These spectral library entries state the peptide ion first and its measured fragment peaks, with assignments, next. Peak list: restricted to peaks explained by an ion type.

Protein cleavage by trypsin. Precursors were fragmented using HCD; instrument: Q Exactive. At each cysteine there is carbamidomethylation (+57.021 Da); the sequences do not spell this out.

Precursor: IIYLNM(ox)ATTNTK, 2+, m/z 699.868
129.1015 20 y1-18
136.0755 55 immonium Y
147.1122 18 y1
199.1798 100 a2
227.1748 73 b2
390.2371 22 b3
564.2953 19 y5
635.3387 16 y6
782.3705 13 y7
896.4125 34 y8
945.4976 17 y9-64
1009.4844 14 y9
1108.5601 30 y10-64
1172.5461 28 y10
ID confidence: almost certain, 99%

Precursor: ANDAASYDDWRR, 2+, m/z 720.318
112.0868 11 immonium R-17
115.0864 3 internal AA-28
136.0751 3 immonium Y
141.0654 8 internal AS-18
143.0811 3 internal AA
158.0916 5 a2
159.0759 4 internal AS
169.0604 9 b2-17
175.1184 57 y1
186.0869 24 b2
187.0714 7 internal DA
212.1022 4 internal AAS-18
230.0758 10 internal ND
230.1118 2 internal AAS
258.1076 3 internal DAA
283.1022 4 b3-18
284.0876 10 b3-17
301.1135 59 b3
331.2180 4 y2
343.1867 5 internal WR
344.1555 5 a4
354.1422 3 b4-18
355.1231 14 b4-17
372.1495 24 b4
415.1908 3 a5
426.1598 9 b5-17
443.1885 8 b5
455.7099 5 y6(2+)
499.2257 8 y7(2+)
500.2734 12 y3-17
512.2112 2 b6-18
517.2977 49 y3
530.2190 4 b6
534.7433 8 y8(2+)
561.2535 5 y9-18(2+)
570.2635 100 y9(2+)
614.3099 9 y4-18
615.2997 11 y4-17
627.7763 16 y10(2+)
632.3243 26 y4
676.2834 6 y11-17(2+)
684.8000 11 y11(2+)
711.3081 15 precursor-18(2+)
711.8067 32 precursor-17(2+)
729.3406 4 y5-18
730.3240 13 y5-17
808.3076 3 b8
893.3882 12 y6-17
923.3312 4 b9
979.4368 4 y7-18
980.4213 29 y7-17
1050.4780 3 y8-18
1051.4596 21 y8-17
1068.4745 6 y8
1122.4916 9 y9-17
1139.5229 4 y9
1237.5161 9 y10-17
1265.5253 9 b11
ID confidence: almost certain, 99%

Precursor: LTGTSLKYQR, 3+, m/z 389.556
84.0447 9 immonium Q-17
84.0810 17 immonium K-17
86.0967 100 immonium L/I
101.0711 7 immonium Q
136.0755 33 immonium Y
175.1186 18 y1
187.1430 13 a2
197.1279 3 b2-18
215.1386 9 b2
297.6703 3 y4(2+)
303.1776 3 y2
397.7268 5 y6(2+)
448.2558 3 y7(2+)
466.2386 14 y3
467.7572 4 y8-18(2+)
476.7637 10 y8(2+)
527.2881 15 y9(2+)
594.3347 15 y4
707.4180 7 y5
794.4515 8 y6
ID confidence: almost certain, 99%

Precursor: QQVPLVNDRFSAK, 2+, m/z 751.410
120.0801 2 immonium F
129.1019 3 y1-18
130.0859 2 y1-17
147.1121 4 y1
183.1486 6 internal PL-28
200.1389 2 y2-18
211.1433 4 internal PL
214.1172 2 internal VN
218.1493 3 y2
229.1296 1 a2
239.1132 22 b2-18
240.0969 30 b2-17
257.1238 34 b2
305.1804 2 y3
310.2140 2 internal VPL
338.1810 20 b3-18
339.1627 10 b3-17
356.1921 15 b3
436.2173 3 b4-17
539.2778 2 internal PLVND
564.8099 2 y10-18(2+)
565.3095 3 y10-18(2+) 13C
573.8158 26 y10(2+)
608.3503 10 y5
623.3496 5 y11(2+)
678.3536 4 b12(2+)
695.3776 2 internal PLVNDR
723.3709 2 y6
742.4039 20 precursor-18(2+)
742.9008 30 precursor-17(2+)
837.4186 12 y7
936.4871 10 y8
1049.5775 5 y9
1128.6140 5 y10-18
1129.6011 8 y10-17
1146.6238 100 y10
1245.6910 17 y11
ID confidence: almost certain, 99%